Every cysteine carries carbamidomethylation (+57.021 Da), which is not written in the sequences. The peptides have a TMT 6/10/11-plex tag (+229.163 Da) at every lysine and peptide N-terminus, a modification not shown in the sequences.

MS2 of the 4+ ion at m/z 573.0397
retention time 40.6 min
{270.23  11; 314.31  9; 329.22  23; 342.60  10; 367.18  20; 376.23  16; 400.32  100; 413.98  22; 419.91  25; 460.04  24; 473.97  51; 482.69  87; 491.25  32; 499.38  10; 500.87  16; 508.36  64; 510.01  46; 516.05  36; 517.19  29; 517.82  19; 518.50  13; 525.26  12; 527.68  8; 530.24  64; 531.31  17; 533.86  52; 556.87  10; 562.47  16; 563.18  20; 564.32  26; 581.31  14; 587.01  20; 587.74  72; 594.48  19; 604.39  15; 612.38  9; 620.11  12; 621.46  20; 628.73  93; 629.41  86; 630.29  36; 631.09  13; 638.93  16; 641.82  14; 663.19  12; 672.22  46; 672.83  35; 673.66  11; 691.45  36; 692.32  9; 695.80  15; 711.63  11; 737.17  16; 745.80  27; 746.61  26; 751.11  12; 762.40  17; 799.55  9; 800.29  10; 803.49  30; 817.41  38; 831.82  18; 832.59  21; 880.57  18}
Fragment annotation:
b3²⁺	314.31
b4²⁺	342.60
b1	367.18
y1	376.23
b5²⁺	400.32
b6²⁺	473.97
y2	491.25
b11³⁺	510.01
b2	530.24
b2+i	531.31
b12³⁺	533.86
y3	604.39
y9²⁺	628.73
y10²⁺	672.22
y4	691.45
y4+i	692.32
b10²⁺	695.80
y11²⁺	745.80
y5	762.40
y12²⁺	803.49
y13²⁺	831.82
y14²⁺	880.57
Sequence: HYPGDFSPEMHASLDK
Confidence: very high, 99%
Lower-ranked matches: nothing close
PTMs: only the fixed ones
Elemental formula: C97[13C]8H155N23[15N]2O30S
Precursor mass error: -0.2 ppm
Bonds covered: 13 of 15
From protein: Globin d1 (Hbq1b, Q3U0A6)
Measured neutral mass: 2288.130 Da

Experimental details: Species in the dataset: Homo sapiens and Mus musculus. Proteins were cut into peptides with trypsin. Ions fragmented via CID. Fragment masses are of low resolution, good to about 0.5 m/z.